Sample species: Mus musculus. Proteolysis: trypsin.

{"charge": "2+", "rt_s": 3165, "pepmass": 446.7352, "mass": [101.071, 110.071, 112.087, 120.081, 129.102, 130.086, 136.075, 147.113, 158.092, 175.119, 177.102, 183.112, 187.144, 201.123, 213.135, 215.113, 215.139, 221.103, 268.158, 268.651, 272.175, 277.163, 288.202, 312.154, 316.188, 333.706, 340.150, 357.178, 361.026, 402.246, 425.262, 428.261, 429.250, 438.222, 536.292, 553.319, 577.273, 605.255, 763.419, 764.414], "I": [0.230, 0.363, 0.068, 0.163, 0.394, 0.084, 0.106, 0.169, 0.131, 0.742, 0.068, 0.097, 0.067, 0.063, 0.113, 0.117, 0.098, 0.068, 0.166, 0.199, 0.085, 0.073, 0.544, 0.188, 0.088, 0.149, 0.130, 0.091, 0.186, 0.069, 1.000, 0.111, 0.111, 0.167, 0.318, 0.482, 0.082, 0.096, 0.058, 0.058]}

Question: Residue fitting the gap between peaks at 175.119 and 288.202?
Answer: Gap 113.083: leucine or isoleucine (L/I), residue mass 113.084.

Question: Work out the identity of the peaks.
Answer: y1 = 175.119, y2 = 288.202, y3 = 425.262, y4 = 553.319, y4²⁺ = 277.163, y5²⁺ = 333.706, b3 = 340.150, y1-NH3 = 158.092, y4-NH3 = 536.292, y4-NH3²⁺ = 268.651, y6-H2O = 763.419, a3 = 312.154, p-NH3²⁺ = 438.222, int(DIQ) = 357.178, imm Q = 101.071, imm H = 110.071, imm R-NH3 = 112.087

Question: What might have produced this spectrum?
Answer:
- [Gln->pyro-Glu]-QDIQHLR, 0.99

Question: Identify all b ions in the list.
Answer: b3.

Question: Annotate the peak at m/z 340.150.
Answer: The ion b3 gives the peak at m/z 340.150; it corresponds to the first 3 residues (QDI), charge 1+.